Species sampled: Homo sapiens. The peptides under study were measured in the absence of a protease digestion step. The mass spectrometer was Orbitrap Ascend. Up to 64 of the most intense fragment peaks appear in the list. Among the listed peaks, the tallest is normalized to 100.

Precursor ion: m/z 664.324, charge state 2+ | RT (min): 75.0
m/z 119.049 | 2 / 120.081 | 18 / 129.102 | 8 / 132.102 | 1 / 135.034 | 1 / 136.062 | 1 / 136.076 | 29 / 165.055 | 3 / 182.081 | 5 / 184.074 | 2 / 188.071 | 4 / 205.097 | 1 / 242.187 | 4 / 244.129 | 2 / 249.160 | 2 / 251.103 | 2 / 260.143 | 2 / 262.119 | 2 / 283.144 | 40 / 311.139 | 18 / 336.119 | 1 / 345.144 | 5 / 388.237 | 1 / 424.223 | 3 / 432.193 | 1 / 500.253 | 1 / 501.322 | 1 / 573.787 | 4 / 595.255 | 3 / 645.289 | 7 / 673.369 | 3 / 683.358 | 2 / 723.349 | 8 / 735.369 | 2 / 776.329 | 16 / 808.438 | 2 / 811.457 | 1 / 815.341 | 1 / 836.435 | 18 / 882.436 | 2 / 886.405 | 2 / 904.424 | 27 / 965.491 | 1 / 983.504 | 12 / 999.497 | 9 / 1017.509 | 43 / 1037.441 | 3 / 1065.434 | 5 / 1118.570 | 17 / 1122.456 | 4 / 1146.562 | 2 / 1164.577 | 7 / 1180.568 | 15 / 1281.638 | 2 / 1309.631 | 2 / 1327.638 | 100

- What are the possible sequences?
  * FYLKMKGDYY [0.99]

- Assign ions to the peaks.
  imm(F) = 120.08 | imm(Y) = 136.08 | y1 = 182.08 | int(LK) = 242.19 | int(KM) = 260.14 | a2 = 283.14 | b2 = 311.14 | int(GDY) = 336.12 | y2 = 345.14 | int(KMK) = 388.24 | b3 = 424.22 | int(MKGD) = 432.19 | y8-18^2 = 500.25 | int(LKMK) = 501.32 | b9^2 = 573.79 | y5 = 645.29 | b5 = 683.36 | y6 = 776.33 | b6 = 811.46 | y7 = 904.42 | b8-18 = 965.49 | b8 = 983.50 | y8-18 = 999.50 | y8 = 1017.51 | a9 = 1118.57 | b9 = 1146.56 | y9 = 1180.57 | precursor = 1327.64

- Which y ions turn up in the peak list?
  y1, y2, y5, y6, y7, y8 and y9.